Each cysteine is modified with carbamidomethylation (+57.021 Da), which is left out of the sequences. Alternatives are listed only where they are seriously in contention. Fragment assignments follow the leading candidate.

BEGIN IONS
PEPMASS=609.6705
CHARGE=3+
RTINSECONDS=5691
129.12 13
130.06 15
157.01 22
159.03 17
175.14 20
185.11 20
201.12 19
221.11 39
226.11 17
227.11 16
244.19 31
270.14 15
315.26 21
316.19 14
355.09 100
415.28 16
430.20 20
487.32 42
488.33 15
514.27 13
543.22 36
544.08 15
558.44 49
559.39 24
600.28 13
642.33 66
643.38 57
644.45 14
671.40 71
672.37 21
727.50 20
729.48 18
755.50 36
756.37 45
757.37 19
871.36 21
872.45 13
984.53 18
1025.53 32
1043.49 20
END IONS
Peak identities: y(1) at 175.14, y(4) at 487.32, y(4)^2 at 244.19, y(5) at 558.44, y(6) at 671.40, b(4) at 514.27, b(6) at 756.37, b(7) at 871.36, b(9) at 1043.49, b(9)-18 at 1025.53, a(1) at 129.12, y(4) iso1 at 488.33, y(6) iso1 at 672.37, b(6) iso1 at 757.37, b(7) iso1 at 872.45
Proposed peptide: REIDELDATIIAAIQR 0.99
Mods: none
Chemical formula: C78H135N23O27
Explained intensity: 39%
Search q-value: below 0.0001
From protein: Intracellular chorismate mutase (MSMEG_5536, A0R3N5)
Residues: 32-47
Taxon: Mycolicibacterium smegmatis
Observed mass: 1825.990 Da
Residues the ladder does not order: R1-D4, E5-L6, A8-T9, A13-Q15

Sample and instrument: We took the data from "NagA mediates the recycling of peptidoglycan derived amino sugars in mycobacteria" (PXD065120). The sample under study is from Mycolicibacterium smegmatis. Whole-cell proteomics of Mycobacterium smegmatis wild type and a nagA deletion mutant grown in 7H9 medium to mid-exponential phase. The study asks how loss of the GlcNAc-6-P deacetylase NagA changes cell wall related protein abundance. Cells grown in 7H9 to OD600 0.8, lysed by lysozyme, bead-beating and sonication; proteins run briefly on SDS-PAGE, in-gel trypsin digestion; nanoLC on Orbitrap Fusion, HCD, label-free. The sample: material: whole cells; medium: Middlebrook 7H9; time: mid-exponential phase (OD600 0.8); genotype: wild type. Digestion: trypsin. Which instrument? Orbitrap Fusion. Fragment masses are of low resolution, good to about 0.5 m/z.